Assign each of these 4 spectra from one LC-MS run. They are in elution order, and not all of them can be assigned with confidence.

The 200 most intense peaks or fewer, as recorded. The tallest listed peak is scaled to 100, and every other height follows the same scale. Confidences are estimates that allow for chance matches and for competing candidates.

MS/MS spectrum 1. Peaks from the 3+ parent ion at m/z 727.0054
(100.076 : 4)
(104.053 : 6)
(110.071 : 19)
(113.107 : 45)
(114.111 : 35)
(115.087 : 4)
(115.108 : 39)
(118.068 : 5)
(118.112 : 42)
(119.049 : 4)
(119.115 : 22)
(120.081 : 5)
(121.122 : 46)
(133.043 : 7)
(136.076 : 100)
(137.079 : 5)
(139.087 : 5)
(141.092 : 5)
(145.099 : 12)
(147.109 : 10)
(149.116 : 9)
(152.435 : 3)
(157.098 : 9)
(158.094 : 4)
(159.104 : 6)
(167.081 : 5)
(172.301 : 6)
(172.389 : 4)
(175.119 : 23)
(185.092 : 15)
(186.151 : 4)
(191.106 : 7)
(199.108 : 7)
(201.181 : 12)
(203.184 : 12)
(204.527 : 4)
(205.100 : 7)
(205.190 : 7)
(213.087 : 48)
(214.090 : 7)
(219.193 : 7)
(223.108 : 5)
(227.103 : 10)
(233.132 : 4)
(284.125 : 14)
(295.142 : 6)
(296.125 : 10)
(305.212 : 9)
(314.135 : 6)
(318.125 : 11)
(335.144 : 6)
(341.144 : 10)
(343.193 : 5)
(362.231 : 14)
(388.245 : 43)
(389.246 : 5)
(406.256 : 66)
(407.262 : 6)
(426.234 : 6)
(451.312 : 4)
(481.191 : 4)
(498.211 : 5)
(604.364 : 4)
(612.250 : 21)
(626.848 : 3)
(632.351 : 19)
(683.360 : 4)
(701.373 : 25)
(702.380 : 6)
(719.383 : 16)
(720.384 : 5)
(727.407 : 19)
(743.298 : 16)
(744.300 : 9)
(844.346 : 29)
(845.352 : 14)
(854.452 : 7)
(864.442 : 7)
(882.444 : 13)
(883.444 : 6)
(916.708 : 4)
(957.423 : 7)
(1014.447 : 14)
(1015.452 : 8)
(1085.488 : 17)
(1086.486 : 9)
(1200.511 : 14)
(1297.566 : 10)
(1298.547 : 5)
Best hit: [iTRAQ8plex]-TPESYPN[Deamidated]AGLTMNYC[Carbamidomethyl]R [strong, 90%]
Molecular formula: C86[13C]7H143N24[15N]O31S2
Observed mass: 2177.994 Da
Explained peaks:
175.119 → y(1)
335.144 → y(2)
498.211 → y(3)
612.250 → y(4)
743.298 → y(5)
844.346 → y(6)
957.423 → y(7)
1014.447 → y(8)
1085.488 → y(9)
1200.511 → y(10)
1297.566 → y(11)
406.256 → b(1)
632.351 → b(3)
719.383 → b(4)
882.444 → b(5)
158.094 → y(1)-NH3
318.125 → y(2)-NH3
481.191 → y(3)-NH3
701.373 → b(4)-H2O
864.442 → b(5)-H2O
604.364 → a(3)
854.452 → a(5)
185.092 → int PN[Deamidated]-CO
199.108 → int PE-CO
213.087 → int PN[Deamidated]
227.103 → int PE
284.125 → int PN[Deamidated]A
296.125 → int PES-H2O
314.135 → int PES
341.144 → int PN[Deamidated]AG
343.193 → int AGLT
104.053 → imm. M
133.043 → imm. C(cam)
136.076 → imm. Y
305.212 → intact tag
113.107 → reporter ion
114.111 → reporter ion
115.108 → reporter ion
118.112 → reporter ion
119.115 → reporter ion
121.122 → reporter ion
137.079 → imm. Y isotope
214.090 → int PN[Deamidated] isotope
407.262 → b(1) isotope
702.380 → b(4)-H2O isotope
720.384 → b(4) isotope
744.300 → y(5) isotope
845.352 → y(6) isotope
883.444 → b(5) isotope
1015.452 → y(8) isotope
1086.486 → y(9) isotope

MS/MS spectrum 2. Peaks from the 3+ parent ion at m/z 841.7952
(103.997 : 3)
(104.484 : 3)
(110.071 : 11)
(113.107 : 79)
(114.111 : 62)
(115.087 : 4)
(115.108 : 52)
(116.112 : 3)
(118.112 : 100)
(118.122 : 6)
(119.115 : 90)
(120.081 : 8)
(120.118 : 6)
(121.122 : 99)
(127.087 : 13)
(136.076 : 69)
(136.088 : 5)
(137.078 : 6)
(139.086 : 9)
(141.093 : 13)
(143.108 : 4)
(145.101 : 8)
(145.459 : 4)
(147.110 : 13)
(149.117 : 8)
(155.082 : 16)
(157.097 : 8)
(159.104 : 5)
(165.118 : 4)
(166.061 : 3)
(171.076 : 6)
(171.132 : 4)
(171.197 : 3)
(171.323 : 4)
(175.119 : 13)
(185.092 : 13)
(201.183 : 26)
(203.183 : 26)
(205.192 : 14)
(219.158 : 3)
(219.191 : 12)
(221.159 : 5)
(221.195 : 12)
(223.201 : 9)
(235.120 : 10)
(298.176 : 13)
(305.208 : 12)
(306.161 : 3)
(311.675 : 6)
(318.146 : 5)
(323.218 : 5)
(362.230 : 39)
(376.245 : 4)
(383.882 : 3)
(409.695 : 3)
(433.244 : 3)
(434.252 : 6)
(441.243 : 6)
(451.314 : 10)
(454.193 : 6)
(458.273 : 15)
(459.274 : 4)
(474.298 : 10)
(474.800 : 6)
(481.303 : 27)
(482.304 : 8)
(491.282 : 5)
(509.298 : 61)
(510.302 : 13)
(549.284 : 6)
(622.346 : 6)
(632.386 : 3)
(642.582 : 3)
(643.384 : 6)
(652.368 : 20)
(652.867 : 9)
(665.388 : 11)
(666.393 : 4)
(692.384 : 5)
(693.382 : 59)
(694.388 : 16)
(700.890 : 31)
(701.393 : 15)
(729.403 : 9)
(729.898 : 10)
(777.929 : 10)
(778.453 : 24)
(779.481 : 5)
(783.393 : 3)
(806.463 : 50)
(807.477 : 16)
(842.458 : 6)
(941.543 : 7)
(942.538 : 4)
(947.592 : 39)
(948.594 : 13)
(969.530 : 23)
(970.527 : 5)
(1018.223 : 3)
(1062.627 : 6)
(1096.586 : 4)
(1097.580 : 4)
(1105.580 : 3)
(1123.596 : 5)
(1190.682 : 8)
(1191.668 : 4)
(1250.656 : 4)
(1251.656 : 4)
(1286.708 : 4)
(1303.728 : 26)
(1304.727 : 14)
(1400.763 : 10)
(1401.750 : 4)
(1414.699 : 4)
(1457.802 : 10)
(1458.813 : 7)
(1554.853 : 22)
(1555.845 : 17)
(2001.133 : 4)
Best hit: [iTRAQ8plex]-GFP[Oxidation]ALYPGPP[Oxidation]GADGK[iTRAQ8plex]P[Oxidation]GLR [moderate, 75%]
Observed mass: 2522.364 Da
Explained peaks:
175.119 → y(1)
458.273 → y(4)
947.592 → y(6)
474.298 → y(6)++
1062.627 → y(7)
1190.682 → y(9)
1303.728 → y(10)
652.368 → y(10)++
1400.763 → y(11)
700.890 → y(11)++
1457.802 → y(12)
729.403 → y(12)++
1554.853 → y(13)
777.929 → y(13)++
362.230 → b(1)
509.298 → b(2)
622.346 → b(3)
693.382 → b(4)
806.463 → b(5)
969.530 → b(6)
1123.596 → b(8)
441.243 → y(4)-NH3
1286.708 → y(10)-NH3
692.384 → y(11)-NH3++
491.282 → b(2)-H2O
1105.580 → b(8)-H2O
481.303 → a(2)
665.388 → a(4)
941.543 → a(6)
127.087 → int PG-CO
155.082 → int PG
157.097 → int P[Oxidation]A-CO
171.076 → int P[Oxidation]G
185.092 → int P[Oxidation]A
298.176 → int P[Oxidation]AL
318.146 → int YPG
454.193 → int PP[Oxidation]GAD
136.076 → imm. Y
113.107 → reporter ion
114.111 → reporter ion
115.108 → reporter ion
116.112 → reporter ion
118.112 → reporter ion
118.122 → reporter ion
119.115 → reporter ion
120.118 → reporter ion
121.122 → reporter ion
137.078 → imm. Y isotope
459.274 → y(4) isotope
474.800 → y(6)++ isotope
482.304 → a(2) isotope
510.302 → b(2) isotope
652.867 → y(10)++ isotope
666.393 → a(4) isotope
694.388 → b(4) isotope
701.393 → y(11)++ isotope
729.898 → y(12)++ isotope
948.594 → y(6) isotope
970.527 → b(6) isotope
1304.727 → y(10) isotope
1458.813 → y(12) isotope
1555.845 → y(13) isotope

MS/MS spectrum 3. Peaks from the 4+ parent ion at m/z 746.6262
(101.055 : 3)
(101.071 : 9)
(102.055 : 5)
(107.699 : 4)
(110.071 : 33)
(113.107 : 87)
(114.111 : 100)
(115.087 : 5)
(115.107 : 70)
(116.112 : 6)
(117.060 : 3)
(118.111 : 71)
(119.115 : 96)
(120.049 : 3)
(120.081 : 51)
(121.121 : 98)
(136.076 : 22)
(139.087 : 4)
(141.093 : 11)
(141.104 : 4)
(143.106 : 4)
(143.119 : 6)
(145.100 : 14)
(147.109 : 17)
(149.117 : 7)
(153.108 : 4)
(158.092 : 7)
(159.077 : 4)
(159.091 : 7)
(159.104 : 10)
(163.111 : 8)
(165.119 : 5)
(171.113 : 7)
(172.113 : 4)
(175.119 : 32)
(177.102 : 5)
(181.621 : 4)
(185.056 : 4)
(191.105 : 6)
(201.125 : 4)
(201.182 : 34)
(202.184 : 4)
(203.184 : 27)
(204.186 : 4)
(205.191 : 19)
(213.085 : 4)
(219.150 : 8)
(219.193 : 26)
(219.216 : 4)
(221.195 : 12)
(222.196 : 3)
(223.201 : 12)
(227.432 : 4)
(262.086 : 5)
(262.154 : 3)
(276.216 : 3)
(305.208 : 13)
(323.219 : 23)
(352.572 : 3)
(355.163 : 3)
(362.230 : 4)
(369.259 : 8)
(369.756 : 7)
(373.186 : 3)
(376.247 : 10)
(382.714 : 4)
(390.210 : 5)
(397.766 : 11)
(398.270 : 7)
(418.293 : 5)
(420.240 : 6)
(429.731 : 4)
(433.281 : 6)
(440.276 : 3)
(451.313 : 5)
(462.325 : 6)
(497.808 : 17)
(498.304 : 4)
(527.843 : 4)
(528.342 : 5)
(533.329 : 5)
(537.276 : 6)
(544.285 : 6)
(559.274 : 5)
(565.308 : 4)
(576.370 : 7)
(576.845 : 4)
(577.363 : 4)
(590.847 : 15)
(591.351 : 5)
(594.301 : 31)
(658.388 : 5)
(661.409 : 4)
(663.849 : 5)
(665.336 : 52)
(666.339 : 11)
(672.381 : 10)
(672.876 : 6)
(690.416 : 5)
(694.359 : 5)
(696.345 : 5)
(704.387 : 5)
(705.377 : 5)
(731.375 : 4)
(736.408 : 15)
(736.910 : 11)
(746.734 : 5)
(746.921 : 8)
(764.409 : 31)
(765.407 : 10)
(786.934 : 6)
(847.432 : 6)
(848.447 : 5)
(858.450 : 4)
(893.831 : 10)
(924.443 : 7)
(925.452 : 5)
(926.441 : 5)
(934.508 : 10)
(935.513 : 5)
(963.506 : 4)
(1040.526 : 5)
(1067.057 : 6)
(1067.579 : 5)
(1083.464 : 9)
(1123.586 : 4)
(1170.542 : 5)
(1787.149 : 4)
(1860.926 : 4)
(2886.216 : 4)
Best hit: [iTRAQ8plex]-AGK[iTRAQ8plex]EWYQTC[Carbamidomethyl]SNN[Deamidated]GLVAGFQSR with an M+1 precursor [moderate, 75%]; or [iTRAQ8plex]-AGK[iTRAQ8plex]EWYQTC[Carbamidomethyl]SN[Deamidated]NGLVAGFQSR with an M+1 precursor [very weak, 10%]
Observed mass: 2982.476 Da (M+1 peak)
Explained peaks (first sequence):
175.119 → y(1)
262.154 → y(2)
390.210 → y(3)
537.276 → y(4)
594.301 → y(5)
665.336 → y(6)
764.409 → y(7)
934.508 → y(9)
376.247 → b(1)
433.281 → b(3)++
497.808 → b(4)++
590.847 → b(5)++
672.381 → b(6)++
736.408 → b(7)++
786.934 → b(8)++
158.092 → y(1)-NH3
373.186 → y(3)-NH3
858.450 → b(9)-NH3++
101.071 → imm. Q
102.055 → imm. E
136.076 → imm. Y
159.091 → imm. W
113.107 → reporter ion
114.111 → reporter ion
115.107 → reporter ion
116.112 → reporter ion
118.111 → reporter ion
119.115 → reporter ion
121.121 → reporter ion
591.351 → b(5)++ isotope
666.339 → y(6) isotope
672.876 → b(6)++ isotope
736.910 → b(7)++ isotope
765.407 → y(7) isotope
935.513 → y(9) isotope

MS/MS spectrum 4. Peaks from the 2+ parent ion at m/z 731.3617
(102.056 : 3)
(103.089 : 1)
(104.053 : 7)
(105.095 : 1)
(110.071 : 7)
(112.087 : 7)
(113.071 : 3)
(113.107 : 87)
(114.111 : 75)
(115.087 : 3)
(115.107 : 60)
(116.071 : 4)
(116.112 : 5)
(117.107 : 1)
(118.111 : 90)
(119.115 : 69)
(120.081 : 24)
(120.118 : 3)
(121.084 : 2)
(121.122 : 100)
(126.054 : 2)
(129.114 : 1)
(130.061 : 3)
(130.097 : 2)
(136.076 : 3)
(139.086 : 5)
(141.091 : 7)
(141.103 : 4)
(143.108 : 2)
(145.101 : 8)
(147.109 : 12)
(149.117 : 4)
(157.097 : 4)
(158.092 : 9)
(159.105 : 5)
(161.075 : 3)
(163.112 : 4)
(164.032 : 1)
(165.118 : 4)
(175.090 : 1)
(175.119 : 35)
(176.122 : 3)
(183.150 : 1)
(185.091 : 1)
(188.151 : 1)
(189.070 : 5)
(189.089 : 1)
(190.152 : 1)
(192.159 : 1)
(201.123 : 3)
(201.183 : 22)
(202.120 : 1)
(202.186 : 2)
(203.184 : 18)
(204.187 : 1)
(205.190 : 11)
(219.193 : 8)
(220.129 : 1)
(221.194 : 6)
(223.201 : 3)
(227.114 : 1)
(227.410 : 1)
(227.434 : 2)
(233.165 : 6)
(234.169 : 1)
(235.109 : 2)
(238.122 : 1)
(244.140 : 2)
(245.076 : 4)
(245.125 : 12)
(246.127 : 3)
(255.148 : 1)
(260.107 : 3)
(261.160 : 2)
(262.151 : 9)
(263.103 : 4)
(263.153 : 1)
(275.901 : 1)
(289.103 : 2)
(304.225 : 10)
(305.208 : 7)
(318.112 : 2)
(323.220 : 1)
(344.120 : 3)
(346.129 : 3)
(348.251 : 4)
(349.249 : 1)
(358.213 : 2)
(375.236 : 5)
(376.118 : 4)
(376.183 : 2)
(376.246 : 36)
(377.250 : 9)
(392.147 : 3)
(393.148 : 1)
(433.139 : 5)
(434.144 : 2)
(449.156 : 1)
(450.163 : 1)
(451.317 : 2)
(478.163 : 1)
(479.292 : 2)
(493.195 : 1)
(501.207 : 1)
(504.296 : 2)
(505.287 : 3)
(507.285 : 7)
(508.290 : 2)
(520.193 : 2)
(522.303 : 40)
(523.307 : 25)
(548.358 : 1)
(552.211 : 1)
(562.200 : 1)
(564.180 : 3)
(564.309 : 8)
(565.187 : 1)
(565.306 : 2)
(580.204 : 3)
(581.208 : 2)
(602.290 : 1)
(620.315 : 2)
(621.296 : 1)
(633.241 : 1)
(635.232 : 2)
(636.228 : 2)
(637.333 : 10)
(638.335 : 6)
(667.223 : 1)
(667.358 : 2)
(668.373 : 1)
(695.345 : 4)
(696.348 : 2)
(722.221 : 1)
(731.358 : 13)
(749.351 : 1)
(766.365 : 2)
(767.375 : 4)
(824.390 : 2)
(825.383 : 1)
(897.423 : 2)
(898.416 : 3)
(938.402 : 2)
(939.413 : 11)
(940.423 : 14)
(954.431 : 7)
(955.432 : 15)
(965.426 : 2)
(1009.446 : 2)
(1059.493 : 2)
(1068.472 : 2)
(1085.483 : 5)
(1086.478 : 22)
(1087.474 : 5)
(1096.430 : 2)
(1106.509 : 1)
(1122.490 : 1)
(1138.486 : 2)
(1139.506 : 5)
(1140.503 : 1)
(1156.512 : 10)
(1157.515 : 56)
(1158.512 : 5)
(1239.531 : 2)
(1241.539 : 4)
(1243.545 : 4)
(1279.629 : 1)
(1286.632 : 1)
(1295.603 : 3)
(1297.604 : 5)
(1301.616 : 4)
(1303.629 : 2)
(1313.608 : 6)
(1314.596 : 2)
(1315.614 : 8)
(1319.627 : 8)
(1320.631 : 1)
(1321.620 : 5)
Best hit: [iTRAQ8plex]-AMGMEDFISR with an M+1 precursor [very strong, 99%]
Molecular formula: C55[13C]7H101N16[15N]O19S2
Observed mass: 1460.709 Da (M+1 peak)
Explained peaks:
175.119 → y(1)
262.151 → y(2)
375.236 → y(3)
522.303 → y(4)
637.333 → y(5)
766.365 → y(6)
897.423 → y(7)
954.431 → y(8)
1085.483 → y(9)
376.246 → b(1)
507.285 → b(2)
564.309 → b(3)
695.345 → b(4)
824.390 → b(5)
939.413 → b(6)
1086.478 → b(7)
158.092 → y(1)-NH3
244.140 → y(2)-H2O
245.125 → y(2)-NH3
358.213 → y(3)-NH3
504.296 → y(4)-H2O
505.287 → y(4)-NH3
620.315 → y(5)-NH3
749.351 → y(6)-NH3
1068.472 → b(7)-H2O
348.251 → a(1)
479.292 → a(2)
667.358 → a(4)
318.112 → int GME
376.118 → int MED
376.183 → int DFI
392.147 → int EDF
433.139 → int GMED
102.056 → imm. E
104.053 → imm. M
112.087 → imm. R-NH3
129.114 → imm. R
113.107 → reporter ion
114.111 → reporter ion
115.107 → reporter ion
116.112 → reporter ion
117.107 → reporter ion
118.111 → reporter ion
119.115 → reporter ion
120.118 → reporter ion
121.122 → reporter ion
176.122 → y(1) isotope
246.127 → y(2)-NH3 isotope
263.153 → y(2) isotope
377.250 → b(1) isotope
393.148 → int EDF isotope
434.144 → int GMED isotope
508.290 → b(2) isotope
523.307 → y(4) isotope
638.335 → y(5) isotope
696.348 → b(4) isotope
767.375 → y(6) isotope
940.423 → b(6) isotope
955.432 → y(8) isotope
1087.474 → b(7) isotope

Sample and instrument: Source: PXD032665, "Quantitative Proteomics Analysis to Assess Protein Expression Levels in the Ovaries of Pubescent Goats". Organism: Capra hircus. Ovarian proteins extracted, trypsin digested, iTRAQ labelled and pooled; Easy-nLC 1200 C18 nano-LC (60 min gradient) coupled to Orbitrap Exploris 480, nano-ESI positive, data-dependent acquisition with HCD. Experimental condition: strain: Anhui white goat; material: ovary; itraq mix: prepubertal and pubertal ovaries. Digested with trypsin.